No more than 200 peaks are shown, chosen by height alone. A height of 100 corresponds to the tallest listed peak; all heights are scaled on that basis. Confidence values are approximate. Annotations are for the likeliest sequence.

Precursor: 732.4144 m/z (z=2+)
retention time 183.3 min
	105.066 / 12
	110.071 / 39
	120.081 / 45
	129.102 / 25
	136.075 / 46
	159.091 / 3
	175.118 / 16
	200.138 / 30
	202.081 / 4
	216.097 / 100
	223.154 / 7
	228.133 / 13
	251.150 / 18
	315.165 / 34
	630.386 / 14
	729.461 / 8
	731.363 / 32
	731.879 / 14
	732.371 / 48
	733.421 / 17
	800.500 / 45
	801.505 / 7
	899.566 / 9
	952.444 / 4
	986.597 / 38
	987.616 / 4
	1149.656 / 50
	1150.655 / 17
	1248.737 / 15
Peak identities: 136.075 = immonium Y; 175.118 = y1; 200.138 = internal-QV-CO; 216.097 = b2; 228.133 = internal-QV; 315.165 = b3; 630.386 = y6; 729.461 = y7; 800.500 = y8; 801.505 = y8 isotope; 899.566 = y9; 986.597 = y10; 1149.656 = y11; 1150.655 = y11 isotope; 1248.737 = y12
Best hit: SQVYSVAVVVGSLR
Estimated probability: 99%
Molecular formula: C65H110N18O20
Mass error: -0.1 ppm
Intensity explained: 62%
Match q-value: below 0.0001
Taxon: Pseudomonas putida

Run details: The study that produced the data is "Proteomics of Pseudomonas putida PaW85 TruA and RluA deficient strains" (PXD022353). In terms of species, the sample is from Pseudomonas putida KT2440. Sample conditions: strain: PaW85 (KT2440 isogenic); material: whole cells; genotype: wild type; medium: M9 glucose + casamino acids; time: mid-log phase. Digest: trypsin. Instrument = LTQ Orbitrap XL.